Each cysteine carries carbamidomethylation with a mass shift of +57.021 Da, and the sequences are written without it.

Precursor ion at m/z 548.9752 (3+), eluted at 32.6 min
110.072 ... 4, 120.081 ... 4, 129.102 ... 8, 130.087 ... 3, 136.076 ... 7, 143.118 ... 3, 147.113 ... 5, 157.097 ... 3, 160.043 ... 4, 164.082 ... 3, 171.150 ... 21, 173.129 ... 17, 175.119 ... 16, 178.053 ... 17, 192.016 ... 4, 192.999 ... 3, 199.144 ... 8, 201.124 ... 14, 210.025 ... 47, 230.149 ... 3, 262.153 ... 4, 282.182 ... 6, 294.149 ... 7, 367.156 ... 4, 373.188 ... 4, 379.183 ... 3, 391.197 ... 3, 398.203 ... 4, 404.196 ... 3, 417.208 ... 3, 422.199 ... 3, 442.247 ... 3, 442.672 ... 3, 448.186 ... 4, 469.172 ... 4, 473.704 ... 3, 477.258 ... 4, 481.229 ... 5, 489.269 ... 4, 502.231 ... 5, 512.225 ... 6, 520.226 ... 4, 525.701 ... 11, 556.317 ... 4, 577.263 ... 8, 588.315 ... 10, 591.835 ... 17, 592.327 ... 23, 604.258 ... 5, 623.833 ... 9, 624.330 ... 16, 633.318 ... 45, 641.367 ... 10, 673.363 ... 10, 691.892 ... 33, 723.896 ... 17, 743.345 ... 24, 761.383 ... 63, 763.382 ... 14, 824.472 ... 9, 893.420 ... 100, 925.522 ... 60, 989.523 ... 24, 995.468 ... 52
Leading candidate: VVTVASVTHRTTVM[+15.9949]K
How sure: probable, 90%
Elemental formula: C70H125N21O22S
Precursor mass error: +0.5 ppm
Share of listed intensity explained: 32%
Backbone bonds with an ion: 7 of 14
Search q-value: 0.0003
Protein: Uncharacterized protein (CHLRE_16g685400v5, A8ISA5)
Location: 139-153
Protein's organism: Chlamydomonas reinhardtii
Precursor neutral mass: 1643.904 Da
Order taken from the database: S6-V7, T8-V13
Peak labels:
m/z 110.072: imm(H)
m/z 129.102: y(1)-H2O
m/z 130.087: y(1)-NH3
m/z 147.113: y(1)
m/z 171.150: a(2)
m/z 199.144: b(2)
m/z 230.149: y(2)-CH4SO
m/z 282.182: b(3)-H2O
m/z 294.149: y(2)
m/z 556.317: y(10)-CH4SO++
m/z 588.315: y(10)++
m/z 591.835: y(11)-CH4SO++
m/z 623.833: y(11)++
m/z 641.367: y(12)-CH4SO++
m/z 673.363: y(12)++
m/z 691.892: y(13)-CH4SO++
m/z 723.896: y(13)++
m/z 824.472: y(7)-CH4SO
m/z 925.522: y(8)-CH4SO
m/z 989.523: y(8)

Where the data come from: The sample under study is from Chlamydomonas reinhardtii. Conditions of this sample: material: isolated lipid droplets; treatment: nitrogen starvation; genotype: abhd1-1 knockout. The digesting enzyme was trypsin. Tandem mass spectra were obtained on Q Exactive HF.